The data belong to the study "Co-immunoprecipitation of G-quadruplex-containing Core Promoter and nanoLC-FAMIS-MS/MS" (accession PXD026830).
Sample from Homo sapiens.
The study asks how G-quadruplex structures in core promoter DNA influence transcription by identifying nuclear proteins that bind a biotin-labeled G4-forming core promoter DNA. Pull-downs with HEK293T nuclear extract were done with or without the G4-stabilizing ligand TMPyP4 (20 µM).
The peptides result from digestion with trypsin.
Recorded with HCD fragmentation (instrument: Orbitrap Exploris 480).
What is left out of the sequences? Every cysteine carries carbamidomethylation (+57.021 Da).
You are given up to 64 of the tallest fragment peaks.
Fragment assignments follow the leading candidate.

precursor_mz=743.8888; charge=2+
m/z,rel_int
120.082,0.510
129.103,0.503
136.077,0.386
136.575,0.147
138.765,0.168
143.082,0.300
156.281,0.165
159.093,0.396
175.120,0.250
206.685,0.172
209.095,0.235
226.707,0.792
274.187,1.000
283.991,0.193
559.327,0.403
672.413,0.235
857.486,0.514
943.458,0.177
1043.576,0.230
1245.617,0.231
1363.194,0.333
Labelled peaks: 175.120 is y1; 274.187 is y2; 559.327 is y5; 672.413 is y6; 857.486 is y8; 1043.576 is y9; 1245.617 is y11; 143.082 is b2; 159.093 is W immonium
Best hit: AAVDSWNAIVADVR
ID confidence: 0.99
Mass error: +3.7 ppm | Share of listed intensity explained: 48% | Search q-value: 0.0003 | From protein: E3 ubiquitin-protein ligase DZIP3 (DZIP3, Q86Y13) | Protein's organism: Homo sapiens | Neutral mass: 1485.763 Da | Stretches of unproven order: D4-S5, N7-A8, V10-D12